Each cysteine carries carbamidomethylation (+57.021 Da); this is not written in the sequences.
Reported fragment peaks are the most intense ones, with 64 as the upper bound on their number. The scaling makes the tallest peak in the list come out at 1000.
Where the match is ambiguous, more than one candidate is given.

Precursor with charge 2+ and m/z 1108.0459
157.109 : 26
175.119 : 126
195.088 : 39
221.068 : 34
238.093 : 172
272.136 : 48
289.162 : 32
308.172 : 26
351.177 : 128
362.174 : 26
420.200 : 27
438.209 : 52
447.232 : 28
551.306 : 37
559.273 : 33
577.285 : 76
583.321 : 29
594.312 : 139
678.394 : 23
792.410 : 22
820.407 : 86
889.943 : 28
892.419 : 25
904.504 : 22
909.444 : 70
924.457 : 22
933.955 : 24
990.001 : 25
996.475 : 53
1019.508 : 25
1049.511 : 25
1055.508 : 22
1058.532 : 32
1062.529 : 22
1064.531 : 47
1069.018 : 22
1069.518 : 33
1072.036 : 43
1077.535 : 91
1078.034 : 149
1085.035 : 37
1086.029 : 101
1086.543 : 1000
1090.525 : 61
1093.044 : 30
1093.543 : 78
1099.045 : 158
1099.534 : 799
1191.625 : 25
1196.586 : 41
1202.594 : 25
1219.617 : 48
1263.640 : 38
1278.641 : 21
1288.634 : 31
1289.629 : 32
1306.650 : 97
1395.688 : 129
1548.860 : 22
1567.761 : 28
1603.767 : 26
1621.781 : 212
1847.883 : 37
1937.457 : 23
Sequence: (+43.01)-GHLSRPEAQSLSPYTTSANR
Certainty: 99%
Mods: carbamylation on the N-terminus
Calculated monoisotopic mass: 2214.0778 Da
Bond coverage: 11 of 19
Organism: Homo sapiens
Order taken from the database: G1-H2, P6-E7, A8-Q9, S10-L11, P13-T16, S17-A18
Ion assignments:
m/z 157.109: y1-H2O
m/z 175.119: y1
m/z 238.093: b2
m/z 272.136: y2-NH3
m/z 289.162: y2
m/z 351.177: b3
m/z 362.174: internal PYT
m/z 420.200: b4-H2O
m/z 438.209: b4
m/z 447.232: y4
m/z 577.285: b5-NH3
m/z 594.312: b5
m/z 792.410: a7
m/z 820.407: b7
m/z 892.419: y8-NH3
m/z 909.444: y8
m/z 996.475: y9
m/z 1019.508: b9
m/z 1049.511: y19-NH3^2
m/z 1099.045: parent-H2O^2
m/z 1099.534: parent-NH3^2
m/z 1191.625: a11
m/z 1196.586: y11
m/z 1202.594: b11-NH3
m/z 1219.617: b11
m/z 1288.634: b12-H2O
m/z 1289.629: b12-NH3
m/z 1306.650: b12
m/z 1395.688: y13
m/z 1603.767: y15-H2O
m/z 1621.781: y15
m/z 1847.883: y17-NH3

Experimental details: Organism of origin: Homo sapiens. Sample conditions: clinical group: histologically normal; time: adult; material: natural killer cells; extract: basic reversed-phase peptide fractionation; method: basic reversed-phase fractionation, LTQ Orbitrap Elite; fraction: 27. The enzyme used for digestion was trypsin. Fragmentation by HCD.